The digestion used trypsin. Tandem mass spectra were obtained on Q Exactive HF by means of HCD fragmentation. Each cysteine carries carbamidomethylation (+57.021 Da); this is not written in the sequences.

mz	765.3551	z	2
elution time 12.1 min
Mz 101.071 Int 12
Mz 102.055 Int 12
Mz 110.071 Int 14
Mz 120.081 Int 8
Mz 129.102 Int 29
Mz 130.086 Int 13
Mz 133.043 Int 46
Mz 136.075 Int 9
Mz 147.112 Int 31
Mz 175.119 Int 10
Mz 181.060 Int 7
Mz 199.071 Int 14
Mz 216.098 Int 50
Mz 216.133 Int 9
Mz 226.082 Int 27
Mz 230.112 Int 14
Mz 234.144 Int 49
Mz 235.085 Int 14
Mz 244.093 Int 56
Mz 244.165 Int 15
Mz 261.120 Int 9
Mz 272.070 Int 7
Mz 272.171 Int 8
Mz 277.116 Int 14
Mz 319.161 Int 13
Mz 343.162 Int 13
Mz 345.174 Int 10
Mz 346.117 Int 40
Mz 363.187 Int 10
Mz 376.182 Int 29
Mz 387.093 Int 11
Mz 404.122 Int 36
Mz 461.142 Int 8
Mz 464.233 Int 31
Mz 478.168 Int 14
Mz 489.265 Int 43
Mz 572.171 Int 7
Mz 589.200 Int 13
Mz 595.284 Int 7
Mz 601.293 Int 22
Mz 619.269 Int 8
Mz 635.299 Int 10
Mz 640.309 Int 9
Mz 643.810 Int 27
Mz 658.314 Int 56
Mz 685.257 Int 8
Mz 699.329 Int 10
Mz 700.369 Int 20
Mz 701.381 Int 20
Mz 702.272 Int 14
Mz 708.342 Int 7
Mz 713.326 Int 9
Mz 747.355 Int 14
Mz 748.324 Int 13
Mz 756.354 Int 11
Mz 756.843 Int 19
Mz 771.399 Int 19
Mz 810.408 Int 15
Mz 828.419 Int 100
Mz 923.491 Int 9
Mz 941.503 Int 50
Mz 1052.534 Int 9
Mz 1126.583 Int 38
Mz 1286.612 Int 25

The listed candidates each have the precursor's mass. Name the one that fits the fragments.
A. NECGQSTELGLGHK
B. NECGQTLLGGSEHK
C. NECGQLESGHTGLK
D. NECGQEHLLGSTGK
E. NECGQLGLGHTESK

E, NECGQLGLGHTESK.

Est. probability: 0.99
Peak assignments:
y1: 147.112
y2: 234.144
y3: 363.187
y4: 464.233
y5: 601.293
y6: 658.314
y7: 771.399
y8: 828.419
y9: 941.503
y11: 1126.583
y12: 1286.612
y12 2+: 643.810
b2: 244.093
b3: 404.122
b4: 461.142
b5: 589.200
y1-H2O: 129.102
y1-NH3: 130.086
y2-H2O: 216.133
y3-H2O: 345.174
y6-H2O: 640.309
y8-H2O: 810.408
y9-H2O: 923.491
y10-NH3: 1052.534
y12-NH3 2+: 635.299
y13-H2O 2+: 699.329
b2-H2O: 226.082
b3-NH3: 387.093
b5-NH3: 572.171
b6-NH3: 685.257
a2: 216.098
precursor-H2O 2+: 756.354
precursor-NH3 2+: 756.843
internal-CGQ: 346.117
imm Q: 101.071
imm E: 102.055
imm H: 110.071
imm C(cam): 133.043